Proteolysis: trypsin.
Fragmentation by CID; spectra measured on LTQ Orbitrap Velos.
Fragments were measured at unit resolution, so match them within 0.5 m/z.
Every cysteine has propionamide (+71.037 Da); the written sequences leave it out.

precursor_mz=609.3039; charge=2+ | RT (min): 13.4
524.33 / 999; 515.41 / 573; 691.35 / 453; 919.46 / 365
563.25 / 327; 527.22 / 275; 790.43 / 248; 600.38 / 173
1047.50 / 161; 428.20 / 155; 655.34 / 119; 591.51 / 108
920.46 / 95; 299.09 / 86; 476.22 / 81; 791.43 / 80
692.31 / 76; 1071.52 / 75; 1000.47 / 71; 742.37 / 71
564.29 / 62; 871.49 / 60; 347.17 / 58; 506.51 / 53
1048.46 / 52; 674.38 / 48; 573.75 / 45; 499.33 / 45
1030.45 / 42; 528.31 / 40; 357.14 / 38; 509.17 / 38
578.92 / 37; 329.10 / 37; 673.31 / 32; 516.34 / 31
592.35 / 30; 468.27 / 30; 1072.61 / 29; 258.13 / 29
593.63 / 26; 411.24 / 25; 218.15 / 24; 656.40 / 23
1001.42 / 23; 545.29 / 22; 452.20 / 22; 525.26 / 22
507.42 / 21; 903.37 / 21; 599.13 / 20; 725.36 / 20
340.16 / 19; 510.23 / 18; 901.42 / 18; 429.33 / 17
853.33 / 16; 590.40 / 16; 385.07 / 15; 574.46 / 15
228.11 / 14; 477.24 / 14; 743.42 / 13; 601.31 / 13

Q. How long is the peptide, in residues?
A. 11 residues long.

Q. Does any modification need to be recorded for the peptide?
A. The answer is no.

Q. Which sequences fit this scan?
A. AVQEVQSEEAK [99%]

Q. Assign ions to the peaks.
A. 218.15 [y2], 347.17 [y3], 476.22 [y4], 563.25 [y5], 691.35 [y6], 790.43 [y7], 919.46 [y8], 1047.50 [y9], 524.33 [y9++], 573.75 [y10++], 299.09 [b3], 428.20 [b4], 527.22 [b5], 655.34 [b6], 742.37 [b7], 871.49 [b8], 1000.47 [b9], 1071.52 [b10], 329.10 [y3-H2O], 545.29 [y5-H2O], 673.31 [y6-H2O], 674.38 [y6-NH3], 901.42 [y8-H2O], 1030.45 [y9-NH3], 515.41 [y9-H2O++], 411.24 [b4-NH3], 725.36 [b7-NH3], 499.33 [a5], 600.38 [p-H2O++], 429.33 [b4 13C], 477.24 [y4 13C], 528.31 [b5 13C], 564.29 [y5 13C], 656.40 [b6 13C], 692.31 [y6 13C], 743.42 [b7 13C], 791.43 [y7 13C], 920.46 [y8 13C], 1001.42 [b9 13C], 1048.46 [y9 13C], 1072.61 [b10 13C]

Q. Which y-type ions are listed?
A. y2, y3, y4, y5, y6, y7, y8, y9 and y10.

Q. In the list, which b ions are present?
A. b3, b4, b5, b6, b7, b8, b9 and b10.

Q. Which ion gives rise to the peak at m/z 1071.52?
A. The annotation at m/z 1071.52 is b10, which stands for the first 10 residues (AVQEVQSEEA), charge 1+.